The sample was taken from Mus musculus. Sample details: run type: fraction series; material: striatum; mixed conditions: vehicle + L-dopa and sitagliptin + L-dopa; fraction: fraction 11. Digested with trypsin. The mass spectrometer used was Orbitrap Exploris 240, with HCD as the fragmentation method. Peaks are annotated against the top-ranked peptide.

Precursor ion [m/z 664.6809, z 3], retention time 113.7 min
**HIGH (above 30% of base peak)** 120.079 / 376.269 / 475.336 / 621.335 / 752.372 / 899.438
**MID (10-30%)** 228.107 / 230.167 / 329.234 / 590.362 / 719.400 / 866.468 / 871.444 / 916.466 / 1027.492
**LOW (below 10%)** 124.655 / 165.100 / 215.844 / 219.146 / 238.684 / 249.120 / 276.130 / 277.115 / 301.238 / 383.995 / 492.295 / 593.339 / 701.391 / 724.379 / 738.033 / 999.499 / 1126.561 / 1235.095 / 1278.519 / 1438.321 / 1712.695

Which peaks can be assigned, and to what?
120.079 (imm(F)), 230.167 (cleaved tag), 249.120 (internal-FE-28), 276.130 (internal-FQ), 277.115 (internal-FE), 301.238 (a1), 329.234 (b1), 376.269 (y1), 475.336 (y2), 492.295 (b2), 590.362 (y3), 593.339 (a3), 621.335 (b3), 701.391 (y4-18), 719.400 (y4), 724.379 (a4), 752.372 (b4), 866.468 (y5), 871.444 (a5), 899.438 (b5), 999.499 (a6), 1027.492 (b6), 1126.561 (b7)

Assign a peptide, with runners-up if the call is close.
* (tmt)-VYEMFQVFEDVK(tmt) - 99%

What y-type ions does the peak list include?
y1, y2, y3, y4 and y5.

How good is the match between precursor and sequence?
theoretical_mz=664.6899; error=-13.6 ppm.

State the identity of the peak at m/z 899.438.
m/z: 899.438 | Ion: b5 | Description: the first 5 residues (VYEMF), charge 1+

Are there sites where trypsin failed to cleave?
It has none.